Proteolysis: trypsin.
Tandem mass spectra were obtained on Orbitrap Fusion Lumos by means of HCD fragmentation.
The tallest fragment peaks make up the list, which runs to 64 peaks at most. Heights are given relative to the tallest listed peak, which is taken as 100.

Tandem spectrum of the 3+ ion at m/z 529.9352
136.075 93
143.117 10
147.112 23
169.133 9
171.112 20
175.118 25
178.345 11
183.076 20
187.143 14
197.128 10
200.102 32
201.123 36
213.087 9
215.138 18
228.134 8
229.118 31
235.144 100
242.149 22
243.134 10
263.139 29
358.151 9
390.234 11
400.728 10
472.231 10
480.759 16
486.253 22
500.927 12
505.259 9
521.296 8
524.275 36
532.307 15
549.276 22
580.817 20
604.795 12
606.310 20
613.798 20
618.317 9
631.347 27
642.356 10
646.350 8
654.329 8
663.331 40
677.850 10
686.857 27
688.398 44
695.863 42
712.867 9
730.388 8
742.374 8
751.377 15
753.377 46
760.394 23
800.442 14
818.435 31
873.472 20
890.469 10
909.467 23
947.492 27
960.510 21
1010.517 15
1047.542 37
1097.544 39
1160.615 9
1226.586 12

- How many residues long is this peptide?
  14 residues long.

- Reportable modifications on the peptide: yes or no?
  None to report.

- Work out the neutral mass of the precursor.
  1586.784 Da, obtained as 3 × (m/z − 1.00728).

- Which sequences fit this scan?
  YVVESTGVFTDKDK 99%

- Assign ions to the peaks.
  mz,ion
235.14,a2
136.08,imm(Y)
753.38,y6
663.33,y12²⁺
1097.54,y10
263.14,b2
909.47,y8
147.11,y1
549.28,y10²⁺
613.80,y11²⁺
606.31,y5
1010.52,y9
604.80,y11-H2O²⁺
1226.59,y11
390.23,y3
505.26,y4
712.87,y13²⁺
654.33,y12-H2O²⁺

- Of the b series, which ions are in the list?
  b2.